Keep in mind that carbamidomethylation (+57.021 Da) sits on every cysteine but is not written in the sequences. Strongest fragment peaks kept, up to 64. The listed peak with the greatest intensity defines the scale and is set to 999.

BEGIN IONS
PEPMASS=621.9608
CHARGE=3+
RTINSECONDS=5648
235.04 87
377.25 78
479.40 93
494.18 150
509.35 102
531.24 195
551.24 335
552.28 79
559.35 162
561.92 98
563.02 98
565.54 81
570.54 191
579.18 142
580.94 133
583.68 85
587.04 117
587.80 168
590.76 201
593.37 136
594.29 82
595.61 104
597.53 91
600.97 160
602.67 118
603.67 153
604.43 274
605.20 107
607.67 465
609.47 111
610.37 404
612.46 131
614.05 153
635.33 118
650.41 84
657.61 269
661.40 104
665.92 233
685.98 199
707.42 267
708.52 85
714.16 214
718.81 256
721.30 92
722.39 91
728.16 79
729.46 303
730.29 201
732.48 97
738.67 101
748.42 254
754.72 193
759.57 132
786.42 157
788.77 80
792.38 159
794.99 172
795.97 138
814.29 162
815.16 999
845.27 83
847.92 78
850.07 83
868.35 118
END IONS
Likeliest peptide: NFDDYMK[Carbamyl]SLGVGFATR [0.85] / something else [0.15]
Mods: carbamylation on K7
Theoretical neutral mass: 1862.8621 Da
Intensity explained: 24%
From protein: Fatty acid-binding protein, heart (Fabp3, P11404)
Matched peaks: [(494.18, "y_4+"), (551.24, "y_5+"), (650.41, "y_6+"), (707.42, "y_7+"), (377.25, "b_3+"), (479.40, "b_7++"), (579.18, "b_9++"), (607.67, "b_10++"), (657.61, "b_11++"), (685.98, "b_12++"), (759.57, "b_13++"), (794.99, "b_14++"), (552.28, "y_5+ isotope"), (708.52, "y_7+ isotope")]

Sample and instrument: Taxonomy: Mus musculus. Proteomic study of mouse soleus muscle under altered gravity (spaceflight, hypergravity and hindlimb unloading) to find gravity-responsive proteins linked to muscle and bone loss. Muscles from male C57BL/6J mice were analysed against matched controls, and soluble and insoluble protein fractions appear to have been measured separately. Digestion was done with trypsin. Fragmentation by CID; spectra measured on LTQ Orbitrap Elite. Fragment tolerance: 0.5 m/z.